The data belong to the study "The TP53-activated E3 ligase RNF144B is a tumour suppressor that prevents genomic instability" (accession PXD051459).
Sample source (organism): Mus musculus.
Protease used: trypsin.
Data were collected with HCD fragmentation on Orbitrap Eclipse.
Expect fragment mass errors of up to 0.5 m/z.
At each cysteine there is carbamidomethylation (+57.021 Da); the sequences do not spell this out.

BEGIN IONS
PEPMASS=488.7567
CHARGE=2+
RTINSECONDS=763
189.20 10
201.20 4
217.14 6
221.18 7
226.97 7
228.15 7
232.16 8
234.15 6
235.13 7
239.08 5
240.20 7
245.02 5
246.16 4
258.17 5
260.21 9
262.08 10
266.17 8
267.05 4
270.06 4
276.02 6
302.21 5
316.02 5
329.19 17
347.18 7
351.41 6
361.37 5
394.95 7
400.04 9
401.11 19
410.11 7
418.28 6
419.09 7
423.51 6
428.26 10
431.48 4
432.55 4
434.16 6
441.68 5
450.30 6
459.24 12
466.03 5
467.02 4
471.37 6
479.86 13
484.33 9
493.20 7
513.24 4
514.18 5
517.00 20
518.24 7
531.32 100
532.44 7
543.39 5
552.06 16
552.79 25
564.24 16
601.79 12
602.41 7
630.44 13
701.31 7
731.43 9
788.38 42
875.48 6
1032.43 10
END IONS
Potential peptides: {"TSGTVPGTTR": "99%"}
Share of listed intensity explained: 45%
Bond coverage: 7 of 9
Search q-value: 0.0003
Protein match: Menin (Men1, O88559)
Measured neutral mass: 975.499 Da
Order not shown by the fragments: G7-T8, T9-R10
Ion assignments:
b2	189.20
b3-H2O	228.15
b3	246.16
y2-H2O	258.17
y5^2+	266.17
b4-H2O	329.19
b4	347.18
a5	418.28
b5-H2O	428.26
y4	434.16
precursor-H2O^2+	479.86
y5-H2O	513.24
y5	531.32
y5 isotope	532.44
b6	543.39
y6	630.44
b8	701.31
y7	731.43
y8	788.38
y9	875.48